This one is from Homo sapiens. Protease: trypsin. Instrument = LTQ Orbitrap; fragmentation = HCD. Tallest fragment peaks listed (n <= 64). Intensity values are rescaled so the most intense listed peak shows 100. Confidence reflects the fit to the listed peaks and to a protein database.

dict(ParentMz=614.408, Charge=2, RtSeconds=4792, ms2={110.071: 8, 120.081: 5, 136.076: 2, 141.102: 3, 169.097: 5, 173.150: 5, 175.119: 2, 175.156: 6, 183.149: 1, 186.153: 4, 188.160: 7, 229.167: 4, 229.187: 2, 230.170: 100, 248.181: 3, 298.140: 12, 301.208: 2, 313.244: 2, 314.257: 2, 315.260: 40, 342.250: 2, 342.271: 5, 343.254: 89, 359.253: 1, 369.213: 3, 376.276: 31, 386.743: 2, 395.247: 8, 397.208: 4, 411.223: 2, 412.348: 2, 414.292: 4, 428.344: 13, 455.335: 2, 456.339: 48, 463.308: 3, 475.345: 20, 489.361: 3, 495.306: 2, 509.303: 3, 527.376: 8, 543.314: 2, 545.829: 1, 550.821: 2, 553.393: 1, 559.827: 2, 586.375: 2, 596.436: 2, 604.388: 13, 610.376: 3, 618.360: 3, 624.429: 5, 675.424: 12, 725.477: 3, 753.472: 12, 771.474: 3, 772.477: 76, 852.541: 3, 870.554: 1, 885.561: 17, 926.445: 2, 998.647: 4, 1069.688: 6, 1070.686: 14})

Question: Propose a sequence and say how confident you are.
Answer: [+229.1629]-LLPAEVK[+229.1629]
Estimated probability: 99%

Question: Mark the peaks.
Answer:
m/z 230.170: intact tag
m/z 343.254: b1
m/z 772.477: y5
m/z 456.339: b2
m/z 315.260: a1
m/z 376.276: y1
m/z 475.345: y2
m/z 885.561: y6
m/z 604.388: y3
m/z 428.344: a2
m/z 675.424: y4
m/z 298.140: internal PAE
m/z 753.472: b5
m/z 169.097: internal PA
m/z 624.429: b4
m/z 397.208: internal PAEV
m/z 852.541: b6
m/z 725.477: a5
m/z 141.102: internal PA-CO
m/z 411.223: internal LPAE
m/z 386.743: y5 2+
m/z 586.375: y3-H2O
m/z 596.436: a4
m/z 359.253: y1-NH3
m/z 553.393: b3